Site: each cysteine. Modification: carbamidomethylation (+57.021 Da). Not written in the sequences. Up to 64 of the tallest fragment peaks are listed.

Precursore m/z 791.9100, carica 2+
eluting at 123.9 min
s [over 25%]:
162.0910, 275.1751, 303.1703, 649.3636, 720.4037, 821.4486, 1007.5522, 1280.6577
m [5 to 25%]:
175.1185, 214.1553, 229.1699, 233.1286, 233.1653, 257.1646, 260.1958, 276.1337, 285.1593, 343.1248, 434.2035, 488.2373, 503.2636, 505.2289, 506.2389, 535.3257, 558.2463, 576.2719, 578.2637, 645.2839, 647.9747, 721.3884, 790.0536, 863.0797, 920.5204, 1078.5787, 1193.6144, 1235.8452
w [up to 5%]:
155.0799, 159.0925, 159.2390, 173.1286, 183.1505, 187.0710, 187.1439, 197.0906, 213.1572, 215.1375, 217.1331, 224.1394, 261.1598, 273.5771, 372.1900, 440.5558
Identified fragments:
260.1958  y2
535.3257  y4
649.3636  y6
720.4037  y7
821.4486  y8
920.5204  y9
1007.5522  y10
1078.5787  y11
1193.6144  y12
1280.6577  y13
303.1703  b2
505.2289  b4
576.2719  b5
285.1593  b2-18
372.1900  b3-18
558.2463  b5-18
645.2839  b6-18
162.0910  a1
275.1751  a2
187.0710  internal-DA
276.1337  internal-FQ
Candidate peptides:
- (ac)-FLSDASVTAGGFQIK: near certain, 99%
PTMs: acetylation on the N-terminus; Calculated mass: 1581.8039 Da; Precursor error: +1.0 ppm; Bond coverage: 10 of 14; Taxon: Homo sapiens; Neutral mass: 1581.805 Da; Residues the ladder does not order: F1-L2, F12-Q13, I14-K15

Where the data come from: Biological source: Homo sapiens. Peptides were generated by digestion with trypsin. Frag. method: HCD.